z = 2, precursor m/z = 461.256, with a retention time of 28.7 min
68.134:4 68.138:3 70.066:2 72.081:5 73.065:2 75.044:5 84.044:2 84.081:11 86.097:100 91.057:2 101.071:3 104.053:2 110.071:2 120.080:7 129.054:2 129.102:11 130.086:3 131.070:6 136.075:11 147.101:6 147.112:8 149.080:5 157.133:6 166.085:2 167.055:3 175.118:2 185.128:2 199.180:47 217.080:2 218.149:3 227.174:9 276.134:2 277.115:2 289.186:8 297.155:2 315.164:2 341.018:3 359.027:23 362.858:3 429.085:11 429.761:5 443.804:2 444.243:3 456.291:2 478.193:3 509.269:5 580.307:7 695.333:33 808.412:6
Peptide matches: {"LLDAGYAAK": 0.99}
PTMs: none
Molecular formula: C42H68N10O13
Calculated monoisotopic mass: 920.4967 Da
Matched intensity: 66%
Neutral mass: 920.497 Da
Order not shown by the fragments: G5-Y6
Fragment annotation: 84.081 -> Imm-K-NH3, 86.097 -> Imm-L/I, 129.102 -> y1-H2O, 130.086 -> y1-NH3, 136.075 -> Imm-Y, 147.112 -> y1, 199.180 -> a2, 218.149 -> y2, 227.174 -> b2, 289.186 -> y3, 509.269 -> y5, 580.307 -> y6, 695.333 -> y7, 808.412 -> y8

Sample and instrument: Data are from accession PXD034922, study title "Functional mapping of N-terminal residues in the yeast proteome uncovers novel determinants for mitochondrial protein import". The sample originates from Saccharomyces cerevisiae. Experimental condition: strain: BY4741; material: cells; genotype: NAT3-protein A tagged; treatment: bait Nat3p (NatB); extract: IgG affinity purification of translating ribosomes (sel-TRAP). Digestion protease: trypsin. These are HCD spectra acquired on Q Exactive.